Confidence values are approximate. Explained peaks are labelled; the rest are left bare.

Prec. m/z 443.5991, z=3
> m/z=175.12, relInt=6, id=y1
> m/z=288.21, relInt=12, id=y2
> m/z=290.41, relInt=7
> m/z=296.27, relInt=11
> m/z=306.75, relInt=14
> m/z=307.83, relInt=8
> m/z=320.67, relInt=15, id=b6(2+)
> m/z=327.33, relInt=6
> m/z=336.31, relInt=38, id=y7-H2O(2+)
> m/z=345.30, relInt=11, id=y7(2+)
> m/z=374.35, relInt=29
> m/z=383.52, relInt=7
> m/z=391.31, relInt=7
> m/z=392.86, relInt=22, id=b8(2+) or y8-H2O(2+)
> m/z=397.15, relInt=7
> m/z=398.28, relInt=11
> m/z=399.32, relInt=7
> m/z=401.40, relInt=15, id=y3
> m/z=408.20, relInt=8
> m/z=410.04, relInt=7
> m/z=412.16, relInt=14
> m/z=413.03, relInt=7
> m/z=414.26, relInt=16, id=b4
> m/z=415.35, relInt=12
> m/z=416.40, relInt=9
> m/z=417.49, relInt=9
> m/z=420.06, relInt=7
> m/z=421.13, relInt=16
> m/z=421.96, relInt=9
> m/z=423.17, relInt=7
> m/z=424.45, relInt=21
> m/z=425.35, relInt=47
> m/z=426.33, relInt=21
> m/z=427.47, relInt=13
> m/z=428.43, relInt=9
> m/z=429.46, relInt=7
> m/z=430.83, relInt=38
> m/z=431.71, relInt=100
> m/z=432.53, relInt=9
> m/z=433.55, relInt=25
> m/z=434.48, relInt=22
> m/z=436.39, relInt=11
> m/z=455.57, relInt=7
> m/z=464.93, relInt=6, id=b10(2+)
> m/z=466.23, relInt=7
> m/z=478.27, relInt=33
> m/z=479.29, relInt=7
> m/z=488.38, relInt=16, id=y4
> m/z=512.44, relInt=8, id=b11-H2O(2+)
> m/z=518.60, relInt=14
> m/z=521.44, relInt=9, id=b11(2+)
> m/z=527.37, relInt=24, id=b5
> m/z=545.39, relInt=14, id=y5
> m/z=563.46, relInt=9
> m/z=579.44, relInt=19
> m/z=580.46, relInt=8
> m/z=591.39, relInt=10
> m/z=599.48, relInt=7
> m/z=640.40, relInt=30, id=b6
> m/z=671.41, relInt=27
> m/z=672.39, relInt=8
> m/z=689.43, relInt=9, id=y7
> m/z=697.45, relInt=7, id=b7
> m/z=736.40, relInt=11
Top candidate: GKVQ[+0.9840]LLGSGSILR (highly likely)
Mods: deamidation on Q4; Elemental formula: C58H105N17O18; Calculated mass: 1327.7824 Da; Share of listed intensity explained: 27%; Bonds covered: 9 of 12; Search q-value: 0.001; Neutral mass: 1327.775 Da; Stretches of unproven order: G1-Q4

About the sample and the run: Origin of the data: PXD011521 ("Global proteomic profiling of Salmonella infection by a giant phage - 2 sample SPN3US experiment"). The protease used was trypsin. Source instrument: LTQ Orbitrap Velos. The fragment scans are low resolution (about ±0.5 m/z).